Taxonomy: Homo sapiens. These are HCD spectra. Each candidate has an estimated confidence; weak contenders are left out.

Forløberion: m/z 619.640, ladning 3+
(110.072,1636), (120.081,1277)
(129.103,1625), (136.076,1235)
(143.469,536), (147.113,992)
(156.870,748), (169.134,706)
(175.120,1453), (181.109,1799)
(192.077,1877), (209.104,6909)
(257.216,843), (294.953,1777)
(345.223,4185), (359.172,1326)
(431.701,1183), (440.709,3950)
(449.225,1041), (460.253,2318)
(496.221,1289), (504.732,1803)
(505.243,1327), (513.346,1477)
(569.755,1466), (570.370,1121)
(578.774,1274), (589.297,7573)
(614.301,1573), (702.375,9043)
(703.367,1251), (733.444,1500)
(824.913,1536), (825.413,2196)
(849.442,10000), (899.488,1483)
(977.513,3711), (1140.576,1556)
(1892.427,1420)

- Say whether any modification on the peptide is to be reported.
  Modifications to report: none.

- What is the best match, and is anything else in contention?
  AHKDHQYQFLEDAVR (almost certain)

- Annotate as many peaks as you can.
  [(175.120, "y1 +R"), (345.223, "y3 +AV"), (460.253, "y4 +D"), (589.297, "y5 +E"), (702.375, "y6 +L"), (849.442, "y7 +F"), (977.513, "y8 +Q"), (1140.576, "y9 +Y"), (824.913, "y13^2"), (209.104, "b2 +AH"), (359.172, "b6^2"), (440.709, "b7^2 +Y"), (504.732, "b8^2 +Q"), (431.701, "b7-18^2"), (496.221, "b8-17^2"), (569.755, "b9-17^2"), (181.109, "a2"), (110.072, "immonium H"), (120.081, "immonium F"), (136.076, "immonium Y"), (825.413, "y13^2 isotope")]

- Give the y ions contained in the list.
  y1, y3, y4, y5, y6, y7, y8, y9 and y13.